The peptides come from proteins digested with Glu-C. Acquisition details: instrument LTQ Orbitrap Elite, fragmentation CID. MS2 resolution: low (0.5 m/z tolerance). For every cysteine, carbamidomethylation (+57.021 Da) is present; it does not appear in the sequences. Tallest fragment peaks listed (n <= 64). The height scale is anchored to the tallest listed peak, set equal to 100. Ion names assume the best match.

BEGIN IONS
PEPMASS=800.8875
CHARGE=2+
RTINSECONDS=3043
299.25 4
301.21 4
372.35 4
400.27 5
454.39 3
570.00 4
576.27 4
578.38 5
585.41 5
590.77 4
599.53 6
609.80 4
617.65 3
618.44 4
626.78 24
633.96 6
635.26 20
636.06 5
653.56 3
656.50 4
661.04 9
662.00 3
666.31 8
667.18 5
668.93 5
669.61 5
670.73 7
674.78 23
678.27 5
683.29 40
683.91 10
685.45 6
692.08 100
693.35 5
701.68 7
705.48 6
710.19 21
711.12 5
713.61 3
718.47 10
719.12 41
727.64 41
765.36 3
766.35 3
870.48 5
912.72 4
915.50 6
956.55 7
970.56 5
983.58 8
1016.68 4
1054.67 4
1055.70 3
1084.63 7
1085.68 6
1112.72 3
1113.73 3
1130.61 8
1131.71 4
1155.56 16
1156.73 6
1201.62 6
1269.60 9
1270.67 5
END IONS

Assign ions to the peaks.
b3: 301.21
b4: 400.27
b6: 585.41
b12++: 635.26
b13++: 692.08
b14-H2O++: 718.47
b14++: 727.64
y8: 915.50
b9: 956.55
y9: 1016.68
b10: 1084.63
b10 iso1: 1085.68
y10: 1130.61
y10 iso1: 1131.71
b11: 1155.56
b11 iso1: 1156.73
y11: 1201.62
b12: 1269.60
b12 iso1: 1270.67

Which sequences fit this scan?
NADVANTNRQANLAE (99%)

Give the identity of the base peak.
m/z: 692.08 | Ion: b13++ | Description: the first 13 residues (NADVANTNRQANL), charge 2+

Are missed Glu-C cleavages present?
Zero missed sites.

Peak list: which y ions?
y8, y9, y10 and y11.